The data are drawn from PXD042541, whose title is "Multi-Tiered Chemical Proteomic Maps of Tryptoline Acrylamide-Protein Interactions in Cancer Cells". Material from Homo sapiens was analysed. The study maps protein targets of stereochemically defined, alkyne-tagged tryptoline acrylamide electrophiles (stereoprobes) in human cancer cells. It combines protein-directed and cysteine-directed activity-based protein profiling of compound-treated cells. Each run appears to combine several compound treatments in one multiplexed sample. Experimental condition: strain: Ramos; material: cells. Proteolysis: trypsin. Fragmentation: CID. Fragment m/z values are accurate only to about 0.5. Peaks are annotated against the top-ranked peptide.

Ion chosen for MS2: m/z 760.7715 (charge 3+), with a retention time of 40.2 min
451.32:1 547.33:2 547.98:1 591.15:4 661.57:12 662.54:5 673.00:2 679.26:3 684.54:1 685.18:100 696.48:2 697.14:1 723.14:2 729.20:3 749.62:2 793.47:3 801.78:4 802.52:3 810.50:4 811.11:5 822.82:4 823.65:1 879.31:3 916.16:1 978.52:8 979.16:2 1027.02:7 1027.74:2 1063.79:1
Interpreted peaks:
ion	m/z
y3	661.57
y5(2+)	591.15
y9(2+)	822.82
y10(2+)	879.31
y12(2+)	978.52
y13(2+)	1027.02
y13(3+)	685.18
b12(2+)	810.50
y3 isotope	662.54
Best match: NNPPTLEGNYSK(tmtpro)PLK(tmtpro)
Estimated probability: 99%
PTMs: a TMTpro tag on K12 and a TMTpro tag on K15
Chemical formula: C90[13C]14H168N22[15N]4O30
Theoretical neutral mass: 2279.2771 Da
Matched intensity: 78%
Bonds covered: 6 of 14
Precursor neutral mass: 2279.293 Da
Residues whose order the peaks leave open: P4-T5, E7-Y10, S11-K12, P13-K15